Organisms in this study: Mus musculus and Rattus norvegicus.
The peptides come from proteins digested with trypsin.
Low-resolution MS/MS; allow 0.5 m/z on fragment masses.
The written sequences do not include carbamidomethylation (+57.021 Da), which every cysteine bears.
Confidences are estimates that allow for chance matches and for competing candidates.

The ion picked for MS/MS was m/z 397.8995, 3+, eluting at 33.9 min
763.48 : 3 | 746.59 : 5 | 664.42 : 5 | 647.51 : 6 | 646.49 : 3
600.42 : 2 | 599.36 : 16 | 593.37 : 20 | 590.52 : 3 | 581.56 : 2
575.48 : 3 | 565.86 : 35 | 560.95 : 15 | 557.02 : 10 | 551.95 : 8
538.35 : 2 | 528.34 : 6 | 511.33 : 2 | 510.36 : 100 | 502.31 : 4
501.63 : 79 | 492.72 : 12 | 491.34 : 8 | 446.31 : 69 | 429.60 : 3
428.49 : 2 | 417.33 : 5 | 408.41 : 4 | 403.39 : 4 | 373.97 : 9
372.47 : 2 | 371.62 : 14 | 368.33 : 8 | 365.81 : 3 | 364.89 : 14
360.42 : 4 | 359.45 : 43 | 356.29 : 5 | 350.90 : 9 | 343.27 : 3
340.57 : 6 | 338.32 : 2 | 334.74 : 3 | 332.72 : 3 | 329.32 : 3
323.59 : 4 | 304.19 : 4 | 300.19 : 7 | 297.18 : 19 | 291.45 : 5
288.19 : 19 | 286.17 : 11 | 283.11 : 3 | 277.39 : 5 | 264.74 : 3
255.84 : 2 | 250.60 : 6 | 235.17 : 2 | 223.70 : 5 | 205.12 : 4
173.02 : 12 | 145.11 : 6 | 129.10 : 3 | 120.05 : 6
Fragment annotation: y2 +LR = 288.19, y3 +A = 359.45, y4 +S = 446.31, y5 +F = 593.37, y5²⁺ = 297.18, y6 +A = 664.42, y6²⁺ = 332.72, y7 +V = 763.48, y9²⁺ +QK = 510.36, y10²⁺ +T = 560.95, b2 +AT = 173.02, b5 +QKV = 528.34, b5²⁺ = 264.74, b6 +A = 599.36, b6²⁺ = 300.19, b7²⁺ +F = 373.97, b8²⁺ +S = 417.33, b3-H2O = 283.11, b7-H2O²⁺ = 364.89, imm(F) = 120.05, y3 iso1 = 360.42, b6 iso1 = 600.42
Peptide: ATQKVAFSALR
Estimated probability: 0.99
Modifications: none; Mass error: -0.4 ppm; Backbone bonds with an ion: 8 of 10; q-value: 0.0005; Observed mass: 1190.677 Da; Order taken from the database: Q3-K4, L10-R11